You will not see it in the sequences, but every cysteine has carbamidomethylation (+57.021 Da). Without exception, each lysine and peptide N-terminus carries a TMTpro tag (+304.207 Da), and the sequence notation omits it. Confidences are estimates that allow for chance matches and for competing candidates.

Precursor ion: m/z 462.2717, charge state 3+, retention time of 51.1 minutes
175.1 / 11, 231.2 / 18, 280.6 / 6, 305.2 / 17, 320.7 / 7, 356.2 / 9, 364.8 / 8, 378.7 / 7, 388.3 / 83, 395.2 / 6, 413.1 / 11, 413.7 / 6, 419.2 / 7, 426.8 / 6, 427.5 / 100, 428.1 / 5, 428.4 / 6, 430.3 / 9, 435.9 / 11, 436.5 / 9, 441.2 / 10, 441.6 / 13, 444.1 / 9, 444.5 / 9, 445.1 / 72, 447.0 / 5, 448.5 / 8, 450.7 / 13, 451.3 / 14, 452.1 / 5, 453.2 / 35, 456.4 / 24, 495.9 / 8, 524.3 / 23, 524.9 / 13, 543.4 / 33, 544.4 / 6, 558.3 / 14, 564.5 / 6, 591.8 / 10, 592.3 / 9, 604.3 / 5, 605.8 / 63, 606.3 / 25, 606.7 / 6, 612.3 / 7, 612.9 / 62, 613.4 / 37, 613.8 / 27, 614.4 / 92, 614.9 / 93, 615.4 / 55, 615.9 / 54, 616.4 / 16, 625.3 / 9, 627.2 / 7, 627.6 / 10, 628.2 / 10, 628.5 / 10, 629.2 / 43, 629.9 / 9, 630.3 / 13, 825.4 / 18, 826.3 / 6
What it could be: {"RVPVAYGYR": "99%"}
PTMs: only the fixed ones; Elemental formula: C58[13C]7H102N16[15N]2O15; Monoisotopic mass: 1383.7948 Da; Mass error: -1.1 ppm; Share of listed intensity explained: 23%; Neutral mass: 1383.793 Da; Termini: one end was not made by the enzyme
Annotation: y1 at 175.1 | y3 at 395.2 | y4 at 558.3 | y5 at 629.2 | y6^2+ at 364.8 | y7 at 825.4 | y7^2+ at 413.1 | b1^2+ at 231.2 | b4^2+ at 378.7 | b6^2+ at 495.9 | b7^2+ at 524.3 | b8^2+ at 605.8 | y5-17 at 612.3 | b2-17 at 543.4 | prec-18^3+ at 456.4 | b2-17 13C at 544.4 | y7 13C at 826.3

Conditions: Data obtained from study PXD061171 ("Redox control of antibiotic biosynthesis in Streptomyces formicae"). The material is from Streptomyces formicae. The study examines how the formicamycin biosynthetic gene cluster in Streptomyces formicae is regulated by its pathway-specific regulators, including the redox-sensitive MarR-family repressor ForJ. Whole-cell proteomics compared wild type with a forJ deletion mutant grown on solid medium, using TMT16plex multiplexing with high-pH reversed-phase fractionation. Sample conditions: material: whole-cell biomass; medium: SFM agar; time: 5 days growth. Digestion enzyme: trypsin. Peptides were fragmented with CID and the spectra were recorded on Orbitrap Eclipse. Fragment m/z values are accurate only to about 0.5.